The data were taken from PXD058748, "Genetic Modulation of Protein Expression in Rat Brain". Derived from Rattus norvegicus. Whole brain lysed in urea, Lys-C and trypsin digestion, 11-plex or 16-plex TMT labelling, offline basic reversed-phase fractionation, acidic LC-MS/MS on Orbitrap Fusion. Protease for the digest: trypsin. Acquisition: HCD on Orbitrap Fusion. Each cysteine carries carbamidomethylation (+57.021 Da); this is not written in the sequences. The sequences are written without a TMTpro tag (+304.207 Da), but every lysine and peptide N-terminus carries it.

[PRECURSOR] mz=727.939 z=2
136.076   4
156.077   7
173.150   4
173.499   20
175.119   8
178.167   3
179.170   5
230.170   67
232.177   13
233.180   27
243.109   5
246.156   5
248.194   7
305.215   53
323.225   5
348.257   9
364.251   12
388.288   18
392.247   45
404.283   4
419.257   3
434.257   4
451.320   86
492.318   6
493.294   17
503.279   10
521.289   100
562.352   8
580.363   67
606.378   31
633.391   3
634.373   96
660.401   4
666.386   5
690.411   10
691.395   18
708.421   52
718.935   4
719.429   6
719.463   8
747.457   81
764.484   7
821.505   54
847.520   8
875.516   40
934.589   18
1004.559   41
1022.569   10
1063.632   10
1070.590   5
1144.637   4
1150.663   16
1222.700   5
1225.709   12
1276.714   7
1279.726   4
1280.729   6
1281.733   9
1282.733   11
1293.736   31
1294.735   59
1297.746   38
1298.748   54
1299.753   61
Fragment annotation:
ion	m/z
y1 +K	451.320
y2 +E	580.363
y3 +Q	708.421
y4 +L	821.505
y5 +I	934.589
y6 +E	1063.632
b1 +S	392.247
b2 +E	521.289
b3 +I	634.373
b4 +L	747.457
b5 +Q	875.516
b6 +E	1004.559
y2-H2O	562.352
y3-H2O	690.411
y3-NH3	691.395
b2-H2O	503.279
a1	364.251
a2	493.294
a3	606.378
a4	719.463
a5	847.520
prec-H2O 2+	718.935
prec-NH3 2+	719.429
tag ion	305.215
Peptide matches: {"SEILQEK": "likely", "SELLQEK": "unlikely", "SELIQEK": "unlikely"}
These differ only by I and L, which have the same mass.